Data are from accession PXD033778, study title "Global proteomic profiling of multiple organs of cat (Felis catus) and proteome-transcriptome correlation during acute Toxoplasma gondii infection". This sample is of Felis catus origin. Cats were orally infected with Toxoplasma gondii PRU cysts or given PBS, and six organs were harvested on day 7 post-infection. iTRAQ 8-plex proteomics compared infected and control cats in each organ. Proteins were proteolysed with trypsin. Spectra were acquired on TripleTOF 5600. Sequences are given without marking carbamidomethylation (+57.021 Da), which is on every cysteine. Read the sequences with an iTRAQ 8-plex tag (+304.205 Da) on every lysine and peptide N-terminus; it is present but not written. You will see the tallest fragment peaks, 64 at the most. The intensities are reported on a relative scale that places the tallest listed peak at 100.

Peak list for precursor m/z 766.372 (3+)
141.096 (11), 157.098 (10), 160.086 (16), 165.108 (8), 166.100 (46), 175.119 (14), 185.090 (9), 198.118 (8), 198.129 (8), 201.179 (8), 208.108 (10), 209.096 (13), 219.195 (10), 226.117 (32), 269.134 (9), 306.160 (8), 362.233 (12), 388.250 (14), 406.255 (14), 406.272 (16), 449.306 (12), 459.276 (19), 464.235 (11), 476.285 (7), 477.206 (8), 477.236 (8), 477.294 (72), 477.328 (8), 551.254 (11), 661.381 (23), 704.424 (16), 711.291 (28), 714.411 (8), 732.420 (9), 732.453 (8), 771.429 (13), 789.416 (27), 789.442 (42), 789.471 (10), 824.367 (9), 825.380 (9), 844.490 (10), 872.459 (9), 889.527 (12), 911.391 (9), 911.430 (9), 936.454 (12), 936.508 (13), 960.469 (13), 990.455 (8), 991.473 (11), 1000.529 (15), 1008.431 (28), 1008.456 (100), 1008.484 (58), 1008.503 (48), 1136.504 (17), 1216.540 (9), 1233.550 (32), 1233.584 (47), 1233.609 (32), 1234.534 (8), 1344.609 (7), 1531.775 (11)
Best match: TAPSAGM(ox)QPQPSLCSSAMR
Match confidence: confident
Next best: none
Molecular formula: C86[13C]7H157N28[15N]O32S3; Calculated monoisotopic mass: 2296.0917 Da; Share of listed intensity explained: 48%; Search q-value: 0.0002; Species: Felis catus; Observed mass: 2296.094 Da
Labelled peaks: [(157.098, "int(PS-CO)"), (175.119, "y1"), (185.090, "int(PS)"), (226.117, "int(QP)"), (306.160, "y2"), (406.255, "b1"), (449.306, "a2"), (464.235, "y4"), (477.294, "b2"), (551.254, "y5"), (661.381, "b4"), (704.424, "a5"), (711.291, "y6"), (714.411, "b5-H2O"), (732.420, "b5"), (771.429, "b6-H2O"), (789.442, "b6"), (824.367, "y7"), (911.391, "y8"), (990.455, "y9-H2O"), (1000.529, "b8-CH4SO"), (1008.456, "y9"), (1136.504, "y10"), (1216.540, "y11-NH3"), (1233.584, "y11"), (1344.609, "y12-NH3")]